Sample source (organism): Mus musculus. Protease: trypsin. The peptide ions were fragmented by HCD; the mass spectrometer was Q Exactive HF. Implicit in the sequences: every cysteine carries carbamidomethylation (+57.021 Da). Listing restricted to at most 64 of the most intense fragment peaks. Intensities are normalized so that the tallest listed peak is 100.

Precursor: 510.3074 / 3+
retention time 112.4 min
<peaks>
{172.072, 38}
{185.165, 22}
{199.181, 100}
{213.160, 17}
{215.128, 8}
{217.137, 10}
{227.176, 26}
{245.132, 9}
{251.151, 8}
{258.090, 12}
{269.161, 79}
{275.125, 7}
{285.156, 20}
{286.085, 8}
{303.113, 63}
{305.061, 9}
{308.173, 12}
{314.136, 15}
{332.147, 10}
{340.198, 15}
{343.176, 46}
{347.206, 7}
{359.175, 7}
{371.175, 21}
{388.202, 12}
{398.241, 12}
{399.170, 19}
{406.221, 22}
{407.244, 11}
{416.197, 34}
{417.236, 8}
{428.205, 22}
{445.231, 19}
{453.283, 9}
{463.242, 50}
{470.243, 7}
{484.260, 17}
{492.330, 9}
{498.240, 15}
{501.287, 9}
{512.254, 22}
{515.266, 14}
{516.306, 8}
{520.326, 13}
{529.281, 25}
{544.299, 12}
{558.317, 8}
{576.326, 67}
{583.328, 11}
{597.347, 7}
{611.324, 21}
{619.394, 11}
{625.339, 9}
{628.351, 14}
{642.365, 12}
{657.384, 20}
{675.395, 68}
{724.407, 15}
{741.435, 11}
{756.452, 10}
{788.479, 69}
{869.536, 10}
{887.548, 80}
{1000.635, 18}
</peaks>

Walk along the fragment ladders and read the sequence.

The precursor has m/z 510.3074 and charge 3+, which gives a neutral mass of 1527.900 Da.

The y series goes from the C-terminus, and its starting value is water plus a proton (19.018):
y2 269.161: +250.143 = a gap consistent with H + L/I
y3 406.221: +137.060 = H
y4 463.242: +57.021 = G
y5 576.326: +113.084 = L/I
y6 675.395: +99.069 = V
y7 788.479: +113.084 = L/I
y8 887.548: +99.069 = V
y9 1000.635: +113.087 = L/I
Last y ion to MH+: 528.27 = residues left unassigned

b ions in order from the N-terminus, measured from a proton (1.007):
b2 227.176: +226.169 = a gap consistent with L/I + L/I
b4 398.241: +171.065 = a gap consistent with G + N
b5 529.281: +131.040 = M
b6 642.365: +113.084 = L/I
b7 741.435: +99.070 = V

Reading, N- to C-terminus: [226.169 Da][171.065 Da]MLVLVLGH[250.143 Da] (unresolved stretches are given as masses). L = Leu or Ile.

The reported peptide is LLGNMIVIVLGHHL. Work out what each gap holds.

Gap 226.169 -> LL (226.168)
Gap 171.065 -> GN (171.064)
Gap 250.143 -> HL (250.143)
Calculated mass 1527.896 Da; observed 1527.900 Da.

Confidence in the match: confident, 99%
Ions assigned: [(172.072, "int GN"), (185.165, "int IV-CO"), (199.181, "a2"), (213.160, "int IV"), (217.137, "int MI-CO"), (227.176, "b2"), (245.132, "int MI"), (251.151, "y2-H2O"), (269.161, "y2"), (275.125, "int HH"), (285.156, "int LGN"), (303.113, "int GNM"), (308.173, "int LGH"), (332.147, "int GHH"), (359.175, "int NMI"), (398.241, "b4"), (406.221, "y3"), (407.244, "int VLGH"), (416.197, "int LGNM"), (445.231, "y4-H2O"), (463.242, "y4"), (501.287, "a5"), (512.254, "b5-NH3"), (529.281, "b5"), (576.326, "y5"), (625.339, "b6-NH3"), (642.365, "b6"), (675.395, "y6"), (724.407, "b7-NH3"), (741.435, "b7"), (788.479, "y7"), (887.548, "y8"), (1000.635, "y9")]